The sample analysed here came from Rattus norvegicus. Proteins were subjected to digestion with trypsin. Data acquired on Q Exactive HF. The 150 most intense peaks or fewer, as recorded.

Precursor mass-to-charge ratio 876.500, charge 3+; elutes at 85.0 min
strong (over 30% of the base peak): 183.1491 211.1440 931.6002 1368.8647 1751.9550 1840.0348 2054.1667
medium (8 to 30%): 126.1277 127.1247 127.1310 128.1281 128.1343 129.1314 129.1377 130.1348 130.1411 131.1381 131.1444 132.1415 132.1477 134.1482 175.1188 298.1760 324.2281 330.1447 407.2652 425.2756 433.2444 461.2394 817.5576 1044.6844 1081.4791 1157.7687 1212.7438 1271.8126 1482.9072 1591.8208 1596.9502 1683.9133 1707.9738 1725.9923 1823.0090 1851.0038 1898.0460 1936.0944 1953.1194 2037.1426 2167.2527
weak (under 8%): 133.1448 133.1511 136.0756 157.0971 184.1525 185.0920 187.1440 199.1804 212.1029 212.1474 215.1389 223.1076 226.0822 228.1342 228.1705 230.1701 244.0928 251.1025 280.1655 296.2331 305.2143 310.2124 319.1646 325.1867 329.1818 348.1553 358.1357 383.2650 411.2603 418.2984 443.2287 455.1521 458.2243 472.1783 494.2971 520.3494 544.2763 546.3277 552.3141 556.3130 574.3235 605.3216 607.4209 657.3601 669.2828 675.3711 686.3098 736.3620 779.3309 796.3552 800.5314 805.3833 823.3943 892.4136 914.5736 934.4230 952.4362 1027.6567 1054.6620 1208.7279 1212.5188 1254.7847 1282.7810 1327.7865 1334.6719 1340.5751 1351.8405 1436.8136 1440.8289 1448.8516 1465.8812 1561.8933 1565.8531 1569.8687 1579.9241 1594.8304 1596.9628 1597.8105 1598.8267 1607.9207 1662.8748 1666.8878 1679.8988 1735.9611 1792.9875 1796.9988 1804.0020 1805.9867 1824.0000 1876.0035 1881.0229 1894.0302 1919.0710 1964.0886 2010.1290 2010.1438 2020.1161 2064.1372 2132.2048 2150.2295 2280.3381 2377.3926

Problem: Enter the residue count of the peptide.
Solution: The peptide has 20 residues.

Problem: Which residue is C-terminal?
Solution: Arginine, R.

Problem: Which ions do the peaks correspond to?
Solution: 175.1188: y_1, 607.4209: y_2, 817.5576: y_4, 931.6002: y_5, 1044.6844: y_6, 1157.7687: y_7, 1271.8126: y_8, 1368.8647: y_9, 1482.9072: y_10, 1596.9502: y_11, 1725.9923: y_12, 1840.0348: y_13, 1953.1194: y_14, 2054.1667: y_15, 2167.2527: y_16, 2280.3381: y_17, 2377.3926: y_18, 251.1025: b_2, 348.1553: b_3, 461.2394: b_4, 574.3235: b_5, 675.3711: b_6, 800.5314: y_4-NH3, 914.5736: y_5-NH3, 1027.6567: y_6-NH3, 1254.7847: y_8-NH3, 1351.8405: y_9-NH3, 1465.8812: y_10-NH3, 1579.9241: y_11-NH3, 1707.9738: y_12-H2O, 1823.0090: y_13-NH3, 1936.0944: y_14-NH3, 2037.1426: y_15-NH3, 2150.2295: y_16-NH3, 330.1447: b_3-H2O, 443.2287: b_4-H2O, 556.3130: b_5-H2O, 657.3601: b_6-H2O, 223.1076: a_2, 433.2444: a_4, 546.3277: a_5, 157.0971: internal-SP-CO, 183.1491: internal-PL-CO, 185.0920: internal-SP, 187.1440: internal-IT-CO, 211.1440: internal-PL, 212.1029: internal-NP, 215.1389: internal-IT, 226.0822: internal-NE-H2O, 228.1342: internal-IN, 244.0928: internal-NE, 280.1655: internal-SPL-H2O, 298.1760: internal-SPL, 324.2281: internal-PLI, 325.1867: internal-PNL, 329.1818: internal-TIN, 358.1357: internal-NEN, 411.2603: internal-SPLI, 425.2756: internal-PLIT, 458.2243: internal-TINE, 472.1783: internal-NENN, 552.3141: internal-PNLIN, 136.0756: immonium Y, 305.2143: tag ion, 126.1277: reporter, 127.1247: reporter, 127.1310: reporter, 128.1281: reporter, 128.1343: reporter, 129.1314: reporter, 129.1377: reporter, 130.1348: reporter, 130.1411: reporter, 131.1381: reporter, 131.1444: reporter, 132.1415: reporter, 132.1477: reporter, 133.1448: reporter, 133.1511: reporter, 134.1482: reporter, 184.1525: internal-PL-CO iso1, 212.1474: internal-PL iso1, 1824.0000: y_13-NH3 iso1

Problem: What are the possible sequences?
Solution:
  YSPLITINENNPNLINPIK[+304.2071]R (prob. 99%)

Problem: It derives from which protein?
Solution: NADH-ubiquinone oxidoreductase chain 5 (Mt-nd5, P11661), residues 436 to 455 (not unique: other genes encoding it, 1).

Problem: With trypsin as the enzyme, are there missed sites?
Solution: Cleavage did not occur after K19; the total is 1.

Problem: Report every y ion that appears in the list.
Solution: y1, y2, y4, y5, y6, y7, y8, y9, y10, y11, y12, y13, y14, y15, y16, y17 and y18.

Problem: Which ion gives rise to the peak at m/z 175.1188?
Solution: m/z 175.1188 corresponds to y_1, i.e. the last residue (R), charge 1+.